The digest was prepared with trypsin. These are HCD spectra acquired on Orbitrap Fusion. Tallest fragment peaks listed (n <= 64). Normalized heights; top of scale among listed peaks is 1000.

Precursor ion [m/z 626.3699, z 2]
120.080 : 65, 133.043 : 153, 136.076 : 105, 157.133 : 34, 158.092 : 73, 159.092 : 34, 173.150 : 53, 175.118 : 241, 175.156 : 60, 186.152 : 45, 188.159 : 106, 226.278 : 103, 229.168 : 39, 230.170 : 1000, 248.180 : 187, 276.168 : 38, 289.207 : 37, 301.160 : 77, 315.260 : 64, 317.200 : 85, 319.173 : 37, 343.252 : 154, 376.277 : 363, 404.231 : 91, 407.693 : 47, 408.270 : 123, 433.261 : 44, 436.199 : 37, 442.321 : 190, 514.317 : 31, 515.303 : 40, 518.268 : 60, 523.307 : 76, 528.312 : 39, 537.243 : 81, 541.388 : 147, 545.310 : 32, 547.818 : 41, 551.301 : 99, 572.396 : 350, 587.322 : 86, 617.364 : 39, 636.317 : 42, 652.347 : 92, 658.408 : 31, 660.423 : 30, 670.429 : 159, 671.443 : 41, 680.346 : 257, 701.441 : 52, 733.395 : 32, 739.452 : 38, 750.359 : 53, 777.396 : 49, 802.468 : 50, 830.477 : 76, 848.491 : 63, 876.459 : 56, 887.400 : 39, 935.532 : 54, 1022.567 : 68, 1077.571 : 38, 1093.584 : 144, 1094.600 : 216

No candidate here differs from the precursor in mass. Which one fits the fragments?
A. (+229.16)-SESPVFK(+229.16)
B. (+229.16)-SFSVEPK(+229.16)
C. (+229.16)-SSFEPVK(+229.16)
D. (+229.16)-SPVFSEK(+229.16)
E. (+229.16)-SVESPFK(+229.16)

C

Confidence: 0.99
Ion assignments: {"230.170": "whole tag", "376.277": "y1", "572.396": "y3", "680.346": "b4", "551.301": "b3", "652.347": "a4", "404.231": "b2", "317.200": "b1", "523.307": "a3", "120.080": "immonium F", "848.491": "y5", "876.459": "b6", "935.532": "y6", "701.441": "y4", "777.396": "b5", "617.364": "parent-H2O²⁺", "289.207": "a1"}